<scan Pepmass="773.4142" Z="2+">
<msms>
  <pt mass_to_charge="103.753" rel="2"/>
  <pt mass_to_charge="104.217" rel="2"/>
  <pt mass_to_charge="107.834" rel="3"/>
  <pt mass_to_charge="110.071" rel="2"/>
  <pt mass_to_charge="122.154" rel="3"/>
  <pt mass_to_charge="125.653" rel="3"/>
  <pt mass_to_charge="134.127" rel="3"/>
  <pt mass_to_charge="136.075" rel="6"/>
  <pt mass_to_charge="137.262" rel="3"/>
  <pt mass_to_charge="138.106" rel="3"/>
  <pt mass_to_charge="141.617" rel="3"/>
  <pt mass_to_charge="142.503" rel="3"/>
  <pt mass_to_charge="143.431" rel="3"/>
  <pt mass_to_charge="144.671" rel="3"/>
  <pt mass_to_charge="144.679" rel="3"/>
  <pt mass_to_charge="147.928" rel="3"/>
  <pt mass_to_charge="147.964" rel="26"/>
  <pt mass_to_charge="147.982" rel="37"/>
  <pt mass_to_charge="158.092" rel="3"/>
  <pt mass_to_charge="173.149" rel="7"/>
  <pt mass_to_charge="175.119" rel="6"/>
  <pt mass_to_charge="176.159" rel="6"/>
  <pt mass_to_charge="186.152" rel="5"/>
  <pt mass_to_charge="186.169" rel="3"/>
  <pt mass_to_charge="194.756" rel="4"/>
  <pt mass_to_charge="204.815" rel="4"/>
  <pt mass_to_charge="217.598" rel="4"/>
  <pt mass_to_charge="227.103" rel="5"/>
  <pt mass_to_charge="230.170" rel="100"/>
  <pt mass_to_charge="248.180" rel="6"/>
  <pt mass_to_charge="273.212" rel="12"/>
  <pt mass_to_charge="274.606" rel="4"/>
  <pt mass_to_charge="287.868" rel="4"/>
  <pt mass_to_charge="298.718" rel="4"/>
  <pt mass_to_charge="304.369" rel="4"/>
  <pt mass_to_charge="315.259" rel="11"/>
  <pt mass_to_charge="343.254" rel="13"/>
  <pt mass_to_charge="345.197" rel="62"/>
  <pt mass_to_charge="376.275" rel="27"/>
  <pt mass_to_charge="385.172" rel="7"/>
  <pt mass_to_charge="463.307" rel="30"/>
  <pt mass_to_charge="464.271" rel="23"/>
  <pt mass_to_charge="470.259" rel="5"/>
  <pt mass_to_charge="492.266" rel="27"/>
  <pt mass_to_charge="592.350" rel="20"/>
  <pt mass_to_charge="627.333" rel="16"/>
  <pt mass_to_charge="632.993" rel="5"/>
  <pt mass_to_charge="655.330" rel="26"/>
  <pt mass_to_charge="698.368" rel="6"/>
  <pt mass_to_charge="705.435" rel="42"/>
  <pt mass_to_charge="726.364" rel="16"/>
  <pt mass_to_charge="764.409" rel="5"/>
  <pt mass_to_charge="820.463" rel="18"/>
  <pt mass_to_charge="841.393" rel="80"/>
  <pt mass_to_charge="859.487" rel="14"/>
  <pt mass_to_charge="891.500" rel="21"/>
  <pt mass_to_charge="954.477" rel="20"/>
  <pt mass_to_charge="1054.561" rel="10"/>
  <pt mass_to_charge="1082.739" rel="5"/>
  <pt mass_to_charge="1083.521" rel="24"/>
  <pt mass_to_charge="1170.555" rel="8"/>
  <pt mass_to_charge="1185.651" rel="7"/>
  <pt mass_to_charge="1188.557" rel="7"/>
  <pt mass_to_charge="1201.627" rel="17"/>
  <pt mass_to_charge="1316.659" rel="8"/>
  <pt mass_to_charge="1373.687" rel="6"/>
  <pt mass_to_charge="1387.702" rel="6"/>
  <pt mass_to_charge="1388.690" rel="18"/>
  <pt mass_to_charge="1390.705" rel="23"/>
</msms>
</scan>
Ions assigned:
  136.075 imm Y
  230.170 intact tag
  345.197 b1+
  376.275 y1+
  463.307 y2+
  464.271 a2+
  492.266 b2+
  592.350 y3+
  627.333 a3+
  655.330 b3+
  698.368 a4+
  705.435 y4+
  726.364 b4+
  764.409 precursor-H2O++
  820.463 y5+
  841.393 b5+
  891.500 y6+
  954.477 b6+
  1054.561 y7+
  1083.521 b7+
  1170.555 b8+
  1201.627 y8+
Best candidate: (+229.16)-DFYADLESK(+229.16)
Chance of being right: 0.99
Other possibilities: none in contention
Modifications: a TMT 6/10/11-plex tag on the N-terminus and a TMT 6/10/11-plex tag on K9
Monoisotopic mass: 1544.8128 Da
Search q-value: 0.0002
Protein: Tyrosine-protein phosphatase non-receptor type 23 (PTPN23, A0A8C0SPS3)
Location: 677-685
Species: Canis lupus
Measured neutral mass: 1544.814 Da
Order taken from the database: none

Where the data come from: The sample derives from Canis lupus familiaris. Conditions of this sample: strain: MDCK-II. Digestion of the proteins employed trypsin. Measured on Orbitrap Fusion Lumos.